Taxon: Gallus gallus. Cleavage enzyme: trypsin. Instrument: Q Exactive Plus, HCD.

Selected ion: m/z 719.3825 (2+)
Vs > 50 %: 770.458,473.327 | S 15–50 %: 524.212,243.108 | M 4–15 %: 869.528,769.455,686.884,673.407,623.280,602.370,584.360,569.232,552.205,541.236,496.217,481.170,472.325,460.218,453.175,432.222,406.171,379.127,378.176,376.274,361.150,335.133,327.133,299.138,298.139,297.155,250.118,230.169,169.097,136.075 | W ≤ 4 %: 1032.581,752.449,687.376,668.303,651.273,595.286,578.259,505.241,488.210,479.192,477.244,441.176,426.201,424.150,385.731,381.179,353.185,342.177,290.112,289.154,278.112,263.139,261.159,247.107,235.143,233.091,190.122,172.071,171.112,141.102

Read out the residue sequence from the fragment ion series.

Precursor record: m/z 719.3825 | charge 2+ | neutral mass 1436.750 Da.

Start at 19.018 (water plus a proton) and follow the y series from the C-terminus:
y1 376.274: +357.256 = K(+229.16)
y2 473.327: +97.053 = P
y3 602.370: +129.043 = E
y4 673.407: +71.037 = A
y5 770.458: +97.051 = P
y6 869.528: +99.070 = V
y7 1032.581: +163.053 = Y
MH+ minus the last y ion: 405.18 = a gap, not read here

b ladder (N-terminus first), start = proton (1.007):
b 243.108: +242.101 = maybe N + Q; order not shown
b 406.171: +163.063 = Y
b 569.232: +163.061 = Y
b 668.303: +99.071 = V

What the steps support is <242.101>YYVPAEPK(tmt); they leave the rest open.

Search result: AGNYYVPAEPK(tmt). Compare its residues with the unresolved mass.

242.101 Da is AGN, whose residues add up to 242.102.
Its calculated mass is 1436.750 Da, and the precursor gives 1436.750.

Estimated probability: 99%
Fragment assignments:
376.274  y1+
473.327  y2+
602.370  y3+
673.407  y4+
770.458  y5+
385.731  y5++
869.528  y6+
1032.581  y7+
243.108  b3+
406.171  b4+
569.232  b5+
668.303  b6+
584.360  y3-H2O+
752.449  y5-H2O+
552.205  b5-NH3+
651.273  b6-NH3+
378.176  a4+
541.236  a5+
141.102  int. PA-CO
169.097  int. PA
172.071  int. GN
235.143  int. YV-CO
250.118  int. NY-CO
263.139  int. YV
278.112  int. NY
298.139  int. PAE
299.138  int. YY-CO
327.133  int. YY
335.133  int. GNY
426.201  int. YYV
441.176  int. NYY
136.075  imm. Y
230.169  cleaved tag